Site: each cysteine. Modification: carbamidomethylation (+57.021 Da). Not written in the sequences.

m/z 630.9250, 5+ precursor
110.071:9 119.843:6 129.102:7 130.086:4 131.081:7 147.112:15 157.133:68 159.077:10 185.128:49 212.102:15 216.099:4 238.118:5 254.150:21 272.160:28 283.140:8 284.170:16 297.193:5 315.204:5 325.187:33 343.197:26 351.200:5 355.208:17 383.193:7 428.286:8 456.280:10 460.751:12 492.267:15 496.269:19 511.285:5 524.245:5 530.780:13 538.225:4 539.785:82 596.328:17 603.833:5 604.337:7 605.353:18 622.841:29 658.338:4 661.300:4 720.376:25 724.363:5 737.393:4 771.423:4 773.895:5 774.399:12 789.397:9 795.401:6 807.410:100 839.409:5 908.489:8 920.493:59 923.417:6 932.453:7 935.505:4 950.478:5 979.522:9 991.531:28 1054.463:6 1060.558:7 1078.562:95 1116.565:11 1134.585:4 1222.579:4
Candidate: [+26.0157]-KVADALTNAVAHVDDMPNALSALSDLHAHK
P(correct): 0.30
Could also be: something unlisted [0.70]
Neutral mass: 3149.589 Da
Assignments: 807.410 -> y7+ | 1078.562 -> y10+ | 539.785 -> y10++ | 157.133 -> int(AL-CO) | 920.493 -> y8+ | 185.128 -> int(AL) | 622.841 -> y12-H2O++ | 991.531 -> y9+ | 272.160 -> int(ALS) | 343.197 -> int(ALSA) | 720.376 -> y6+ | 254.150 -> int(ALS-H2O) | 496.269 -> y9++ | 605.353 -> y5+ | 596.328 -> y11++ | 355.208 -> y3+ | 284.170 -> y2+ | 492.267 -> y4+ | 212.102 -> int(PN) | 147.112 -> y1+ | 530.780 -> y10-H2O++ | 460.751 -> y8++ | 159.077 -> int(SA) | 789.397 -> y7-H2O+ | 110.071 -> Imm-H | 283.140 -> int(PNA) | 1060.558 -> y10-H2O+ | 129.102 -> y1-H2O+ | 131.081 -> int(SA-CO) | 839.409 -> b16++ | 773.895 -> b15++ | 511.285 -> b5+ | 737.393 -> y14++ | 130.086 -> y1-NH3+ | 216.099 -> int(TN)

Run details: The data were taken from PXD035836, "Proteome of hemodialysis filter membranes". The material is from Homo sapiens. Sample conditions: material: hemodialysis membrane eluate; clinical group: end stage renal disease; treatment: hemodialysis; extract: chaotropic buffer elution; time: day 9; method: Orbitrap Exploris 480 with FAIMS. Cleavage enzyme: trypsin. Fragmentation technique: HCD.